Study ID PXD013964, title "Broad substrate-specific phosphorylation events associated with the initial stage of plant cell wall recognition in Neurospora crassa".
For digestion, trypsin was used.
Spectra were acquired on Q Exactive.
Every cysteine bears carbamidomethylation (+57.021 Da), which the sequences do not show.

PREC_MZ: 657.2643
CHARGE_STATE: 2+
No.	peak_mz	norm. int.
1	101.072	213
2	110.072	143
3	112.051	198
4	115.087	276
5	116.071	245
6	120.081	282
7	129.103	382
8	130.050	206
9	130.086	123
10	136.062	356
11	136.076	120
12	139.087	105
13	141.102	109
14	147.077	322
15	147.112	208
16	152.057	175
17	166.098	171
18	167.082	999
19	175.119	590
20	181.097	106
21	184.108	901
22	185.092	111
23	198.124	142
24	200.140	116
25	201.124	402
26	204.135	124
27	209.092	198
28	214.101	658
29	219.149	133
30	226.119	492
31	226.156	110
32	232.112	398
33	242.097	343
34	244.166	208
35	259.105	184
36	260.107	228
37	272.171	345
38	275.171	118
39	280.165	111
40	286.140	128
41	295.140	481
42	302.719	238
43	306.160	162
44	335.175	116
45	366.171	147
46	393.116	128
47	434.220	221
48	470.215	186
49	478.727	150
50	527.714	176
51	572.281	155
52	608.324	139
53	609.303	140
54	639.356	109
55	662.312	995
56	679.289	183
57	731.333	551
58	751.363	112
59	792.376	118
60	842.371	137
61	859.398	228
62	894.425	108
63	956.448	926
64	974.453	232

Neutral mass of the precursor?
By the relation M = (m/z − 1.00728) × 2, M is 1312.514 Da.

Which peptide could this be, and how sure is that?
{"QMPQS[Phospho]PMQMR": "99%"}

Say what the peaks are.
  662.312 y5
  956.448 y8-H3PO4
  175.119 y1
  731.333 y6-H3PO4
  232.112 a2
  242.097 b2-H2O
  260.107 b2
  859.398 y7-H3PO4
  434.220 y3
  101.072 a1
  527.714 y8^2
  306.160 y2
  478.727 y8-H3PO4^2
  366.171 y6-H3PO4^2
  393.116 int PQS[Phospho]

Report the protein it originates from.
Transcription factor vib-1 (vib-1, Q9C2N1), residues 399 to 408.

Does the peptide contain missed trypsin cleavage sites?
There are none.

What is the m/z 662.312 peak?
m/z 662.312 corresponds to y5, i.e. the last 5 residues (PMQMR), charge 1+.

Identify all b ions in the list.
b2.